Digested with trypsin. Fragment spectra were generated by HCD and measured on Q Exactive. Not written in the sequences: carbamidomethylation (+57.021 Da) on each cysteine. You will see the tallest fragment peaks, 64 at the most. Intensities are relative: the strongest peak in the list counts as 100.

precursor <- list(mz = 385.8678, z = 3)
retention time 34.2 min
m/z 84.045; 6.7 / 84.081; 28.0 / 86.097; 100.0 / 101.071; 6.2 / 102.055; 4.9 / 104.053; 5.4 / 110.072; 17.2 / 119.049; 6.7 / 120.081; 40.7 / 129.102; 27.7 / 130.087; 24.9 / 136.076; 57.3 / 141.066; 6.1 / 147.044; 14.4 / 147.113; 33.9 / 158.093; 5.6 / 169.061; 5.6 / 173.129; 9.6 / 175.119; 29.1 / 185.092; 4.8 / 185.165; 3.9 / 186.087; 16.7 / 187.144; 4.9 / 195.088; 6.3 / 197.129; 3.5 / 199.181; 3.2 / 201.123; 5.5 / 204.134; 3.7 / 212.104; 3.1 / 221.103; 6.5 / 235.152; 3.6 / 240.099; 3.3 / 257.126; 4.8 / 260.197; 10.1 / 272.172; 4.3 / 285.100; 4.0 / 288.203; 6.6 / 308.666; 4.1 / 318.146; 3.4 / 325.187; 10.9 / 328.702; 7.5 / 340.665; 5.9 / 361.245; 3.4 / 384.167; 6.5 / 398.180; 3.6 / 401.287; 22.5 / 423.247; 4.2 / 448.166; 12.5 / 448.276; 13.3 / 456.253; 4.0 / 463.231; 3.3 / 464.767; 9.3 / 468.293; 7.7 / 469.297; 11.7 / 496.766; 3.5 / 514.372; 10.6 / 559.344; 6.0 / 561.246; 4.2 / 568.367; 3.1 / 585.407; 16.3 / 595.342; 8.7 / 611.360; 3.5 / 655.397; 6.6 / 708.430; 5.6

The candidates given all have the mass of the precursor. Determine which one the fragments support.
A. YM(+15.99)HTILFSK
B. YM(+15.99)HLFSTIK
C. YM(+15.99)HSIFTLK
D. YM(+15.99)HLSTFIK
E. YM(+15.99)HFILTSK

Candidate B.

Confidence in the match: near certain
Peak identities: Imm-K-NH3 (84.081), Imm-L/I (86.097), Imm-M (104.053), Imm-H (110.072), Imm-F (120.081), y1-H2O (129.102), y1-NH3 (130.087), Imm-Y (136.076), y1 (147.113), y2 (260.197), int. M(+15.99)H (285.100), y3 (361.245), b3-CH4SO (384.167), b6++ (398.180), y7++ (423.247), b3 (448.166), y4 (448.276), y8-CH4SO++ (464.767), y8++ (496.766), b4 (561.246), y5 (595.342), y6 (708.430)